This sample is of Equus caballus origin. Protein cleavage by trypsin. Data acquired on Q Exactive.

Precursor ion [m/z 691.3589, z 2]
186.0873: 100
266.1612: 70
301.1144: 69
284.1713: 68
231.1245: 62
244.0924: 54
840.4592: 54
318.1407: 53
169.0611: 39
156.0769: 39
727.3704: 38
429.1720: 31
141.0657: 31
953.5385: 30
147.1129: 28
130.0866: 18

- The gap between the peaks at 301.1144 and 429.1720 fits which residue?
  Subtraction gives 128.0576, which matches the residue mass of glutamine (Q) (128.0586).

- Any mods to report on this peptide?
  No, there is none to report.

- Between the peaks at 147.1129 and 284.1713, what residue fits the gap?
  The residue matching the gap of 137.0584 is histidine (H), residue mass 137.0589.

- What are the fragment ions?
  186.0873 b2, 266.1612 y2-H2O, 301.1144 b3, 284.1713 y2, 244.0924 internal DQ, 840.4592 y7, 169.0611 b2-NH3, 727.3704 y6, 429.1720 b4, 953.5385 y8, 147.1129 y1, 130.0866 y1-NH3

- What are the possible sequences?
  1. ANDQILAEDKHK | 0.99

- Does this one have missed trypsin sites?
  Count: 1. Location: after K10.

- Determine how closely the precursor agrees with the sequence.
  The expected m/z is 691.3571, making the error +2.5 ppm.

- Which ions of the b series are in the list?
  b2, b3 and b4.